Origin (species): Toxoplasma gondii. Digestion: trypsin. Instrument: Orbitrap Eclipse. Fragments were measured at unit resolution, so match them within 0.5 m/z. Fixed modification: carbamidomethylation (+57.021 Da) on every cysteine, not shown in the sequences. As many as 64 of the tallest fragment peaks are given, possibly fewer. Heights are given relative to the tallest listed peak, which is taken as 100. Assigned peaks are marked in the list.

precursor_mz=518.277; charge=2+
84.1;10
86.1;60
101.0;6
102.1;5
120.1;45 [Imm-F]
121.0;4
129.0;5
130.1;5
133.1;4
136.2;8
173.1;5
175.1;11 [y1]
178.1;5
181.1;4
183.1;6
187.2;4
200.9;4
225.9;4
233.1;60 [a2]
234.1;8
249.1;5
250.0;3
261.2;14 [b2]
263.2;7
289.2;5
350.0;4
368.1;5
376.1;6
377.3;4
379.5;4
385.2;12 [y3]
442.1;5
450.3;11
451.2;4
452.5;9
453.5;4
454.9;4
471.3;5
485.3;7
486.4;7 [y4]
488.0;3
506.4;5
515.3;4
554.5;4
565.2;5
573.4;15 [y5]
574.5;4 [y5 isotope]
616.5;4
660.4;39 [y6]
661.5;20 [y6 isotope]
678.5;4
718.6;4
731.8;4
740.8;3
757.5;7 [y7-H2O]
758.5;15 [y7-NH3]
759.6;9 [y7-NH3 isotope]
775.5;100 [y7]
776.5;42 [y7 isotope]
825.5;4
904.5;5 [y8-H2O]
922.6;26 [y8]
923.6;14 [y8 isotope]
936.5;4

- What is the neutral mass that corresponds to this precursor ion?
  The neutral mass is 1034.539 Da, from (m/z − 1.00728) × 2.

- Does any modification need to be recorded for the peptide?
  No, none to report.

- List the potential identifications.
  LFDSSTPLR
Confidence in the match: very strong

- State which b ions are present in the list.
  b2.

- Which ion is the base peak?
  The signal at m/z 775.5 corresponds to y7, namely the last 7 residues (DSSTPLR), charge 1+.